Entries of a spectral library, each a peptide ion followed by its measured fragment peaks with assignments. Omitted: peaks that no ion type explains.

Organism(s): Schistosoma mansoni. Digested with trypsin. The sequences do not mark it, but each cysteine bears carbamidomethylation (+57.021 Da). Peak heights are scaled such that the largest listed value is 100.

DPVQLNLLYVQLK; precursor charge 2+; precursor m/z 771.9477
129.102 56 y1-H2O
130.086 28 y1-NH3
136.075 100 imm. Y
147.112 43 y1
185.092 36 a2
213.087 41 b2
260.196 21 y2
294.144 19 b3-H2O
312.154 32 b3
325.187 12 internal PVQ
341.218 38 internal VQL
370.245 11 y3-H2O
371.228 22 y3-NH3
388.255 13 y3
391.197 17 internal YVQ
440.213 18 b4
487.322 20 y4
How sure: almost certain

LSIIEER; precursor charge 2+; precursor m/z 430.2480
60.045 1 imm. S
84.045 2 imm. E-H2O
86.097 100 imm. L/I
102.055 1 imm. E
112.087 2 imm. R-NH3
158.092 3 y1-NH3
173.128 14 a2
175.119 13 y1
183.113 2 b2-H2O
201.123 9 b2
215.139 2 internal IE-CO
243.133 1 internal IE
287.135 2 y2-NH3
296.196 2 b3-H2O
304.161 12 y2
416.175 1 y3-NH3
433.203 7 y3
546.288 14 y4
659.373 8 y5
746.404 8 y6
How sure: almost certain

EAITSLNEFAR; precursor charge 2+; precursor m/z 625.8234
87.054 9 imm. N
102.055 25 a1
112.087 10 imm. R-NH3
120.081 100 imm. F
173.092 38 a2
175.119 77 y1
183.076 19 b2-H2O
201.087 49 b2
393.224 14 y3
397.207 8 b4-H2O
522.269 8 y4
636.311 39 y5
749.393 30 y6
836.423 69 y7
937.475 88 y8
How sure: almost certain